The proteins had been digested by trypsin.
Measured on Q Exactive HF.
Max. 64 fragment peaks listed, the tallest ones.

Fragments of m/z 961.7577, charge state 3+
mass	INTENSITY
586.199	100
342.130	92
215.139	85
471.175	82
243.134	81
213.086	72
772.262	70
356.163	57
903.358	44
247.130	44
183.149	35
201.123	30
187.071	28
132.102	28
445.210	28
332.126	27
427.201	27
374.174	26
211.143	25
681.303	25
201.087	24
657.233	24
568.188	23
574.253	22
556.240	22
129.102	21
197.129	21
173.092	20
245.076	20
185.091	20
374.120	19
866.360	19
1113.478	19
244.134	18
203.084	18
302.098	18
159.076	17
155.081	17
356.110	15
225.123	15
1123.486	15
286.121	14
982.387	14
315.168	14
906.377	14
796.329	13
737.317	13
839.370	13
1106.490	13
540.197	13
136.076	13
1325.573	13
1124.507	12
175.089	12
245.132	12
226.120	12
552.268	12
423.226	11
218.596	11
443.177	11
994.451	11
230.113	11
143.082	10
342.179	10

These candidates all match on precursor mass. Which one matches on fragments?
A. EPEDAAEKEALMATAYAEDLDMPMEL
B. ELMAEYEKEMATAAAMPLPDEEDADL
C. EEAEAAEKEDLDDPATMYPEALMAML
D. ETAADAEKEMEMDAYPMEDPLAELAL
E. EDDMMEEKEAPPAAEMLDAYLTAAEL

B: ELMAEYEKEMATAAAMPLPDEEDADL. In terms of matched b and y ions, the counts are 2 for A, 12 for B, 1 for C, 1 for D and 2 for E.

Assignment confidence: confident, 99%
What each peak is: 132.102 (y1), 247.130 (y2), 903.358 (y8), 243.134 (b2), 374.174 (b3), 445.210 (b4), 574.253 (b5), 737.317 (b6), 866.360 (b7), 994.451 (b8), 1123.486 (b9), 1325.573 (b11), 225.123 (b2-H2O), 356.163 (b3-H2O), 427.201 (b4-H2O), 556.240 (b5-H2O), 215.139 (a2), 302.098 (internal-DAD), 315.168 (internal-ATAA), 332.126 (internal-MAE), 342.130 (internal-PDE), 356.110 (internal-DEE-H2O), 374.120 (internal-DEE), 423.226 (internal-PLPD), 471.175 (internal-PDEE), 552.268 (internal-PLPDE), 586.199 (internal-PDEED), 657.233 (internal-PDEEDA), 681.303 (internal-PLPDEE), 136.076 (imm(Y))